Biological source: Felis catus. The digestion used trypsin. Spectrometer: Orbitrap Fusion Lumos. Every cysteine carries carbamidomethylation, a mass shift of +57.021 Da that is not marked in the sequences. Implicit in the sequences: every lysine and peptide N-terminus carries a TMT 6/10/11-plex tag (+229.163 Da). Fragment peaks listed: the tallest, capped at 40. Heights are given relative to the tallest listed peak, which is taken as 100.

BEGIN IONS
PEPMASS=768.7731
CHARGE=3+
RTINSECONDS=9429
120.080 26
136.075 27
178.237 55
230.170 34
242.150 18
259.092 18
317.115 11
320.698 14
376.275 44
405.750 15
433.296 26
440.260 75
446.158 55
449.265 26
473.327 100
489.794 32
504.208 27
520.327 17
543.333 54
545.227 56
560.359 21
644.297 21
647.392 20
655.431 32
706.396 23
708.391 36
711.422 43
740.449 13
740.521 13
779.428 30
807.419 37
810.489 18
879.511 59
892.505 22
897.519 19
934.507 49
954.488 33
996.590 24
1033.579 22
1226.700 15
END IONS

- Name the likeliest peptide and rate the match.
    ELAPAVSVLQLFCSSPK (99%)

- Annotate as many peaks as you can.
  376.275 y1; 473.327 y2; 560.359 y3; 647.392 y4; 807.419 y5; 954.488 y6; 543.333 b3; 711.422 b5; 810.489 b6; 897.519 b7; 996.590 b8; 879.511 b7-H2O; 120.080 imm F; 230.170 intact tag

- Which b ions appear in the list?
  b3, b5, b6, b7 and b8.

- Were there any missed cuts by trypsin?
  No missed sites.

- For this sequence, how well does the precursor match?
  We calculate m/z 768.7728, so the error is +0.4 ppm.

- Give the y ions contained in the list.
  y1, y2, y3, y4, y5 and y6.